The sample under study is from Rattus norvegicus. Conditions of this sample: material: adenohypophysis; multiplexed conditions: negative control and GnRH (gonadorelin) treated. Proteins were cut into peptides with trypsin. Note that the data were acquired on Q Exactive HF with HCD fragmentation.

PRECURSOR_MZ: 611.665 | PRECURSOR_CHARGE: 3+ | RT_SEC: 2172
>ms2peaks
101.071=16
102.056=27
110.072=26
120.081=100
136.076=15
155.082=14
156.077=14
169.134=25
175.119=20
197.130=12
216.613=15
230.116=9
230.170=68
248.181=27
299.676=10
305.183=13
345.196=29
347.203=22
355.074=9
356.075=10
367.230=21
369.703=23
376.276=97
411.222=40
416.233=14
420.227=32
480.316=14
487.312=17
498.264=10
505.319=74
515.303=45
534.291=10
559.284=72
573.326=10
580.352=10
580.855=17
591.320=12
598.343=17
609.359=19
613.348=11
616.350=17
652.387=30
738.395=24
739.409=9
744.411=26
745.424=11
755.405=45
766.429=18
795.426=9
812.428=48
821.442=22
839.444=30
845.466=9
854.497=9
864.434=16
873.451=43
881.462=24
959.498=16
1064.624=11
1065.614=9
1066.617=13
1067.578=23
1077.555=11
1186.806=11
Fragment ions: y1 +K[+229.1629] = 376.276; y2 +E = 505.319; y3 +F = 652.387; y4 +N = 766.429; y5 +D = 881.462; b1 +[+229.1629]-H = 367.230; b2 +L = 480.316; b3 +E = 609.359; b3++ = 305.183; b4 +E = 738.395; b4++ = 369.703; b5 +T = 839.444; b5++ = 420.227; b7++ +ID = 534.291; y2-H2O = 487.312; y5-NH3 = 864.434; b5-H2O = 821.442; b5-H2O++ = 411.222; E immonium = 102.056; H immonium = 110.072; F immonium = 120.081; whole tag = 230.170
Putative IDs: {"[+229.1629]-HLEETIDNFEK[+229.1629]": 0.99}
PTMs: a TMT 6/10/11-plex tag on the N-terminus and a TMT 6/10/11-plex tag on K11
Elemental formula: C76[13C]8H131N17[15N]2O26
Theoretical neutral mass: 1831.9722 Da
Intensity explained: 49%
Backbone bonds with an ion: 10 of 10
Observed mass: 1831.973 Da
Stretches of unproven order: none